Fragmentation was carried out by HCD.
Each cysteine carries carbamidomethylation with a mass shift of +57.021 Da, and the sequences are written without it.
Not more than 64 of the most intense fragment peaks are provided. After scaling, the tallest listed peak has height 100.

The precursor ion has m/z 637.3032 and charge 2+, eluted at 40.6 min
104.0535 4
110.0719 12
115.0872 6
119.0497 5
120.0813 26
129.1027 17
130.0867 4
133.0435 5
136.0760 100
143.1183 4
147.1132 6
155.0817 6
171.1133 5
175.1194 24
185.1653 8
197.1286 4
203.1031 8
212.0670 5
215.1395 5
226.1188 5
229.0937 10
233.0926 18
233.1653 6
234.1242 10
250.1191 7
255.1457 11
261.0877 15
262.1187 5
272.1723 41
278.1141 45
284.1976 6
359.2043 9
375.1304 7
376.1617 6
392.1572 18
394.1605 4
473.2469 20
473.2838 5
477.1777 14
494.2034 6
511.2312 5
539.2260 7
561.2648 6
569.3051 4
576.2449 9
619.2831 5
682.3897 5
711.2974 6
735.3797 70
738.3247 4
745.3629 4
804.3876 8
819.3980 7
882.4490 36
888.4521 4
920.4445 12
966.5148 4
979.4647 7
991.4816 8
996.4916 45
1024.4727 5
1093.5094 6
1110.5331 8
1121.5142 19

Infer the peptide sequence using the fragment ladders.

The precursor at m/z 637.3032, charge 2+, has a neutral mass of 1272.592 Da.

y-ion ladder, read starting at the C-terminus, from H2O plus a proton (19.018):
y1 175.1194: +156.1016 = R
y2 272.1723: +97.0529 = P
y3 359.2043: +87.0320 = S
y4 473.2469: +114.0426 = N
y6 735.3797: +262.1328 = a gap (could be V + Y, in either order)
y7 882.4490: +147.0693 = F
y8 996.4916: +114.0426 = N
y9 1110.5331: +114.0415 = N
Between the last y ion and the whole peptide (MH+): 163.07 = Y

Reading from the N-terminal end, the b series starts at a proton (1.007):
b2 278.1141: +277.1068 = a gap (could be N + Y, in either order)
b3 392.1572: +114.0431 = N
b4 539.2260: +147.0688 = F

That gives YNNF<262.1328>NSPR; these steps do not settle the rest.

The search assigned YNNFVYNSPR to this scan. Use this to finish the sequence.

VY weighs 262.132, for the gap of 262.1328.
Peptide mass: 1272.589 Da (calculated).

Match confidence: high, 99%
Ion assignments: immonium Y at 136.0760, y6 at 735.3797, y8 at 996.4916, b2 at 278.1141, y2 at 272.1723, y7 at 882.4490, immonium F at 120.0813, y1 at 175.1194, y4 at 473.2469, b3 at 392.1572, b2-NH3 at 261.0877, y2-NH3 at 255.1457, int. NN at 229.0937, int. NF-CO at 234.1242, y3 at 359.2043, y9 at 1110.5331, b3-NH3 at 375.1304, b4 at 539.2260, y8-NH3 at 979.4647, a2 at 250.1191, int. NNF at 376.1617, y9-NH3 at 1093.5094, a4 at 511.2312, int. NF at 262.1187, y5-NH3 at 619.2831